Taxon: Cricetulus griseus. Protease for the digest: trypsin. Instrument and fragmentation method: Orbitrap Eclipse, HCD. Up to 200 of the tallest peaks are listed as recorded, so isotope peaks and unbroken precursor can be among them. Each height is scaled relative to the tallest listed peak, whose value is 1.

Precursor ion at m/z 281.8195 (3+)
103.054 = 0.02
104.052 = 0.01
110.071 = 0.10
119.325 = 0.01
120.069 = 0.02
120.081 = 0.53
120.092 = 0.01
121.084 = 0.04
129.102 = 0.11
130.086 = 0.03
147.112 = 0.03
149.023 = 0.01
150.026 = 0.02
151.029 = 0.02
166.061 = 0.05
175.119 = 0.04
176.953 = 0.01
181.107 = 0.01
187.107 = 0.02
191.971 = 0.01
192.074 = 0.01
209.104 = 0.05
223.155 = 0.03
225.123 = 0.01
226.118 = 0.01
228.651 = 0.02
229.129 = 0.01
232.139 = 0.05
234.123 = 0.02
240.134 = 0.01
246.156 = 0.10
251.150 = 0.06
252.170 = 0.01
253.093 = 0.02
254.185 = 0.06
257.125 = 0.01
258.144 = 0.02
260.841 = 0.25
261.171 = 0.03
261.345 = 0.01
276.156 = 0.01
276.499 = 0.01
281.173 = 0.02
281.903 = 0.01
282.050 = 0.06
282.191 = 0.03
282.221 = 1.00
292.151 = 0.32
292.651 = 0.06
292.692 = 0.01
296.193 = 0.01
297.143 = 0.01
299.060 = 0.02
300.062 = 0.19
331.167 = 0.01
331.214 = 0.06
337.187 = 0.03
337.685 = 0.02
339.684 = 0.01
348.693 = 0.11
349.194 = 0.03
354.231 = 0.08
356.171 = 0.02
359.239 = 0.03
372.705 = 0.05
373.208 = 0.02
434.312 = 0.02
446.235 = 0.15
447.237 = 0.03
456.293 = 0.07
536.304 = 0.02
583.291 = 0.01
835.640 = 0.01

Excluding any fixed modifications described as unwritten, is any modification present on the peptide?
None.

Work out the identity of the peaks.
- 110.07: imm H
- 120.08: imm F
- 121.08: imm F isotope
- 175.12: y1
- 223.16: internal LH-CO
- 232.14: y2
- 251.15: internal LH
- 253.09: internal HD
- 257.13: b4++
- 292.15: y5++
- 292.65: y5++ isotope
- 331.21: y3
- 339.68: y6-H2O++
- 348.69: y6++
- 349.19: y6++ isotope
- 446.24: y4
- 447.24: y4 isotope
- 583.29: y5

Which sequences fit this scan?
FLHDVGR [99%]

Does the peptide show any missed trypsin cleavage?
No.

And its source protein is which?
tRNA-dihydrouridine(47) synthase [NAD(P)(+)] (Dus3l, A0A9J7FZ33), residues 141 to 147 (shared; other genes: 1).